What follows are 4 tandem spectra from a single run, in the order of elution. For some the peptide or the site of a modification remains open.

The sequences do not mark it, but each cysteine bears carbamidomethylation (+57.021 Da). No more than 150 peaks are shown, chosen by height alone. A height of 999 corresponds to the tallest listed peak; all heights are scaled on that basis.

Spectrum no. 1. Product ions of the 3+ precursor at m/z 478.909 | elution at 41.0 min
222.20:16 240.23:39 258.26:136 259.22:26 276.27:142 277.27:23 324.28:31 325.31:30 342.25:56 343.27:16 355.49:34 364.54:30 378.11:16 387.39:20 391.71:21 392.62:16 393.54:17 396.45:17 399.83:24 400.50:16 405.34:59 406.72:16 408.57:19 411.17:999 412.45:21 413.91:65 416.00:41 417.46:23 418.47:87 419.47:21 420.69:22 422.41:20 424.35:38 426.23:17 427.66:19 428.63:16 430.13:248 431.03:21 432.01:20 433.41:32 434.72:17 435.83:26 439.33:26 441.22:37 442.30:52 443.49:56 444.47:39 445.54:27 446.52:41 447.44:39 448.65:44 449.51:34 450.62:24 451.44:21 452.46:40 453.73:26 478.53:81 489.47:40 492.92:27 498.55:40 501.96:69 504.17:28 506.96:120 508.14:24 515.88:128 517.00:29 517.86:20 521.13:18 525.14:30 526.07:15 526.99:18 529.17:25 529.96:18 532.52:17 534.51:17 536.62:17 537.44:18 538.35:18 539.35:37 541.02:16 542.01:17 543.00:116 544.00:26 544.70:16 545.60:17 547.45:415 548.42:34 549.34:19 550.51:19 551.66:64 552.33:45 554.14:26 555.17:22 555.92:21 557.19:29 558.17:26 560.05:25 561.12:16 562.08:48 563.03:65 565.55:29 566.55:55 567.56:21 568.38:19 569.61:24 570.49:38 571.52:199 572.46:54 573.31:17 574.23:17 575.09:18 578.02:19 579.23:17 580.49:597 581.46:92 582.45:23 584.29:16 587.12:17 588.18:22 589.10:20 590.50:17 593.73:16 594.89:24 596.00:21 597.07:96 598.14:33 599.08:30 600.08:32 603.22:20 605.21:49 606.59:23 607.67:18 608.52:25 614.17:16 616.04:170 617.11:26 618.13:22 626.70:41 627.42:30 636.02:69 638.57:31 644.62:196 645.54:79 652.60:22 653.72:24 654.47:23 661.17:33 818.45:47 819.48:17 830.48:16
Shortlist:
- FGHGRFQTVEEK | confident, 99%
Annotation: y2 at 276.27; y9 2+ at 547.45; y10 2+ at 616.04; y10 3+ at 411.17; y11 2+ at 644.62; y11 3+ at 430.13; b3 at 342.25; b9 2+ at 515.88; b10 2+ at 580.49; y2-H2O at 258.26; b9-H2O 2+ at 506.96; b10-H2O 2+ at 571.52

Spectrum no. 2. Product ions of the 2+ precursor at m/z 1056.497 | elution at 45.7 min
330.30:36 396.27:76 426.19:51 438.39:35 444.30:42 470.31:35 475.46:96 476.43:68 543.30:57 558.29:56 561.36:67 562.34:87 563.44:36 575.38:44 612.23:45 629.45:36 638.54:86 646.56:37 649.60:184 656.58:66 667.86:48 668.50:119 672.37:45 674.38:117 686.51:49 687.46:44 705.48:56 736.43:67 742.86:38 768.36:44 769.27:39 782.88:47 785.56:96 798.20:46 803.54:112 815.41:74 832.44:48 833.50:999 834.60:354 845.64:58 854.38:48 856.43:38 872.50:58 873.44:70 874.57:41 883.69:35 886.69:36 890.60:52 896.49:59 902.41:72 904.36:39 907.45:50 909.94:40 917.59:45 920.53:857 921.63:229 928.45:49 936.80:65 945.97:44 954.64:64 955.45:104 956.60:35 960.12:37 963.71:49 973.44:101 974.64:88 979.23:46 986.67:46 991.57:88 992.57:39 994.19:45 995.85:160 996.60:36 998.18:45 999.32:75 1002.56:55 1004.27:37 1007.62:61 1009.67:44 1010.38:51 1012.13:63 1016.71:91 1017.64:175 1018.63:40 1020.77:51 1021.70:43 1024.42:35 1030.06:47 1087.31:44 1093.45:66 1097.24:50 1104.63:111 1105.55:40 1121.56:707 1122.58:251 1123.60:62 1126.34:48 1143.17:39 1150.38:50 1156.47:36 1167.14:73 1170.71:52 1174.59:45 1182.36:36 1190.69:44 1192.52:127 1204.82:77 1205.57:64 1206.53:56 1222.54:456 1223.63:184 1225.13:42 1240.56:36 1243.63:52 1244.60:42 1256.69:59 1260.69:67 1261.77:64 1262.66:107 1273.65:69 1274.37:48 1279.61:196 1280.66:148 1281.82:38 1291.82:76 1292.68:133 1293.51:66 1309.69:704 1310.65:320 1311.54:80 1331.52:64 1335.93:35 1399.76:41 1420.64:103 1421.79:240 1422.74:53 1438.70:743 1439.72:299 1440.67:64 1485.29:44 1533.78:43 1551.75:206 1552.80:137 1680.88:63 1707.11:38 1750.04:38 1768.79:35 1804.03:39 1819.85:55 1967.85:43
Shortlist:
- VSSASEIESTSNSPSSSSLQK | confident, 99%
Annotation: y4 at 475.46; y5 at 562.34; y7 at 736.43; y8 at 833.50; y9 at 920.53; y11 at 1121.56; y12 at 1222.54; y13 at 1309.69; y14 at 1438.70; y15 at 1551.75; y16 at 1680.88; b7 at 674.38; b8 at 803.54; b10 at 991.57; b12 at 1192.52; b13 at 1279.61; y11-NH3 at 1104.63; y13-NH3 at 1292.68; y14-H2O at 1420.64; b6-H2O at 543.30; b9-H2O at 872.50; b10-H2O at 973.44; b12-H2O at 1174.59; b13-NH3 at 1262.66; b19-H2O at 1819.85; y5 isotope at 563.44; y8 isotope at 834.60; y9 isotope at 921.63; b10 isotope at 992.57; y11-NH3 isotope at 1105.55; y11 isotope at 1122.58; y12 isotope at 1223.63; b13 isotope at 1280.66; y13-NH3 isotope at 1293.51; y13 isotope at 1310.65; y14 isotope at 1439.72; y15 isotope at 1552.80

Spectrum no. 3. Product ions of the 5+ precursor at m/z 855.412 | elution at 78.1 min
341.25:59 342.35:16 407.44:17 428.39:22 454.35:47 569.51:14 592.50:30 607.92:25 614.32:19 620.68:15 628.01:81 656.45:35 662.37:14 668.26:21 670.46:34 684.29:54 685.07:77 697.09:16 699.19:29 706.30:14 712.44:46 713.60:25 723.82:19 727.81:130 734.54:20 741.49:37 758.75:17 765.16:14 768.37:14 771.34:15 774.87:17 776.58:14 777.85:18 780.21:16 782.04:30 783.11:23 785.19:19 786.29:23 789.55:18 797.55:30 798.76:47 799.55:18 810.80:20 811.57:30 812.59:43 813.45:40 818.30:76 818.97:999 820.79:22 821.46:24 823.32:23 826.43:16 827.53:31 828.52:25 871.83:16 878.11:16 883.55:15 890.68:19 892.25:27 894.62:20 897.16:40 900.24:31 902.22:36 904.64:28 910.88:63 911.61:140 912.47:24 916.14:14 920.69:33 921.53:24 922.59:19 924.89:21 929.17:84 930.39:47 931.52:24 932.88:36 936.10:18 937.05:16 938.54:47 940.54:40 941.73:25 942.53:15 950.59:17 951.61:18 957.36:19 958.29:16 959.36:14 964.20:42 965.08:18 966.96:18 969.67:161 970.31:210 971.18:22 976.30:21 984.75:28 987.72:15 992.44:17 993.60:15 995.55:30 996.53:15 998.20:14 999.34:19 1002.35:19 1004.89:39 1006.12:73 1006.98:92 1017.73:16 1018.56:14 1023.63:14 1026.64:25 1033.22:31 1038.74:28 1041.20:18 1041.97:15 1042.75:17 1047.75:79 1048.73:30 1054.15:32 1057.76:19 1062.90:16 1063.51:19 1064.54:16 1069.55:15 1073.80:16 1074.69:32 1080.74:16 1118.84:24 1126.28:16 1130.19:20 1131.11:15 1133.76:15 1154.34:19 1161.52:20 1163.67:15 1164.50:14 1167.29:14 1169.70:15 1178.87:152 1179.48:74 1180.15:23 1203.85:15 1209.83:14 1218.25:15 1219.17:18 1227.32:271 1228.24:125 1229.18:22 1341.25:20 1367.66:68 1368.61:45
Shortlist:
- QHMMDCDLSAQQDTGTM[Oxidation]QAVIGQDPMIAGQVSKPLLSVR | leaning, 70%
- QHMM[Oxidation]DCDLSAQQDTGTMQAVIGQDPMIAGQVSKPLLSVR | doubtful, 10%
- QHM[Oxidation]MDCDLSAQQDTGTMQAVIGQDPMIAGQVSKPLLSVR | doubtful, 5%
- something else | doubtful, 15%
Annotation for the first candidate: y7 at 812.59; y12 2+ at 628.01; y23 2+ at 1227.32; y23 3+ at 818.97; b7-H2O at 900.24

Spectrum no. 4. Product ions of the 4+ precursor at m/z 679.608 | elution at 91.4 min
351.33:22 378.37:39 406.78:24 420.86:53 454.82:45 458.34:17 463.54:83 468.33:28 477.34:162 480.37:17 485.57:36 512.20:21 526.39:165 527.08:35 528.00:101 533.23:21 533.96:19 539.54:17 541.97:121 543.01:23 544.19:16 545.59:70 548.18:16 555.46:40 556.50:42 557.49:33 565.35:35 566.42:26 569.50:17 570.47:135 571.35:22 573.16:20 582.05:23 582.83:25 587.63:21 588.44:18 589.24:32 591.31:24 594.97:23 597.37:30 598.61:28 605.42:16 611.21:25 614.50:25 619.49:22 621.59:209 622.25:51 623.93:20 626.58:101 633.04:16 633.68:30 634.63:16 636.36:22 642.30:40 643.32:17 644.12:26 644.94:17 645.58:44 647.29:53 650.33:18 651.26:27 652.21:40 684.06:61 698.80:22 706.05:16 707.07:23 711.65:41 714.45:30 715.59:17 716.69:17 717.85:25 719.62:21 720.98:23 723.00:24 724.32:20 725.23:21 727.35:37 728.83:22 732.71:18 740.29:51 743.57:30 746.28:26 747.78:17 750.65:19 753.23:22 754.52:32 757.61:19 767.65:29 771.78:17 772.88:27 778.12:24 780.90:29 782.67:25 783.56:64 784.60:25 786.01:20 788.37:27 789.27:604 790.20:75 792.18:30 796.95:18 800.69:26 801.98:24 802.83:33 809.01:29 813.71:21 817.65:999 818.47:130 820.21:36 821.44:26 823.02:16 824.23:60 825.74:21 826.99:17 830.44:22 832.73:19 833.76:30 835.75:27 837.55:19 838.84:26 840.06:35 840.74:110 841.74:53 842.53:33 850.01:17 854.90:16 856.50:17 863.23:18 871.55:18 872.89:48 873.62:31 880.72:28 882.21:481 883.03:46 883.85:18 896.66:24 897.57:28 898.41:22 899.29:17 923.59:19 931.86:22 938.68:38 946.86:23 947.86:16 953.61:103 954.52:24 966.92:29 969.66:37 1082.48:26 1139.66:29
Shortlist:
- LIRDVWGIEGPIDAAFTRVNCQGK | confident, 99%
Annotation: y11 2+ at 626.58; y14 2+ at 789.27; y14 3+ at 526.39; y15 2+ at 817.65; y16 2+ at 882.21; b5 at 597.37; b6 at 783.56; b7 at 840.74; b8 at 953.61; b8 2+ at 477.34; b9 2+ at 541.97; b10 at 1139.66; b10 2+ at 570.47; b6 isotope at 784.60; b7 isotope at 841.74; b8 isotope at 954.52

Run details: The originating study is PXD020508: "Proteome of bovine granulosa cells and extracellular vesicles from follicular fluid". The sample was prepared from Bos taurus. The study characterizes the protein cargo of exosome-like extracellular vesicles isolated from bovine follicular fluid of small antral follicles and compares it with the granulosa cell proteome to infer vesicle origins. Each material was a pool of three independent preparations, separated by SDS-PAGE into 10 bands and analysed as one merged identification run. Recorded for this sample: material: follicular fluid extracellular vesicles; setting: small antral follicles 3-6 mm; extract: SDS-PAGE 10 bands, in-gel trypsin digest. Protease: trypsin. Acquisition instrument: LTQ Orbitrap Velos. Expect fragment mass errors of up to 0.5 m/z.